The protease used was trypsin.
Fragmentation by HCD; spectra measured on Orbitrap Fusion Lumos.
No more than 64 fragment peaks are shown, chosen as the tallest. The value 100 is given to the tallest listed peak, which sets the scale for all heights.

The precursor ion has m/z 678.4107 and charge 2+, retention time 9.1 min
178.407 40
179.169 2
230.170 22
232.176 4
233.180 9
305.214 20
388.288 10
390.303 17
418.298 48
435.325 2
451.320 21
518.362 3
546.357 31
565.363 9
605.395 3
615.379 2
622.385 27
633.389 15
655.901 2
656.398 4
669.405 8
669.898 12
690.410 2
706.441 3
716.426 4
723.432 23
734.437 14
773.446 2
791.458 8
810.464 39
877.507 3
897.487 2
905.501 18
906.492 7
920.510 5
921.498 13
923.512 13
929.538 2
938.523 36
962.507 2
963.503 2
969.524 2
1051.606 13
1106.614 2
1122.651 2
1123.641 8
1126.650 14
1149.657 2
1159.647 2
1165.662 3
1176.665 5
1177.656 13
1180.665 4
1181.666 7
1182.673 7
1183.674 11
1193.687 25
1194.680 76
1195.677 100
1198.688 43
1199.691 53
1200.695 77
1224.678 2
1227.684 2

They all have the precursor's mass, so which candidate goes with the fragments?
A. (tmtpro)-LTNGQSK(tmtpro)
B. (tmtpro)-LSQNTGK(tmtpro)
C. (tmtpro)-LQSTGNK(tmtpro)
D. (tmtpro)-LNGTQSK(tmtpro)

Choice C, (tmtpro)-LQSTGNK(tmtpro). Matched b and y ions: 7 for A, 6 for B, 12 for C and 5 for D.

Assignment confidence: near certain
Assigned peaks:
m/z 305.214: tag ion
m/z 390.303: a1
m/z 418.298: b1
m/z 451.320: y1
m/z 518.362: a2
m/z 546.357: b2
m/z 565.363: y2
m/z 605.395: a3
m/z 615.379: b3-H2O
m/z 622.385: y3
m/z 633.389: b3
m/z 669.405: precursor-H2O^2
m/z 669.898: precursor-NH3^2
m/z 706.441: a4
m/z 716.426: b4-H2O
m/z 723.432: y4
m/z 734.437: b4
m/z 773.446: b5-H2O
m/z 791.458: b5
m/z 810.464: y5
m/z 877.507: a6
m/z 905.501: b6
m/z 920.510: y6-H2O
m/z 921.498: y6-NH3
m/z 938.523: y6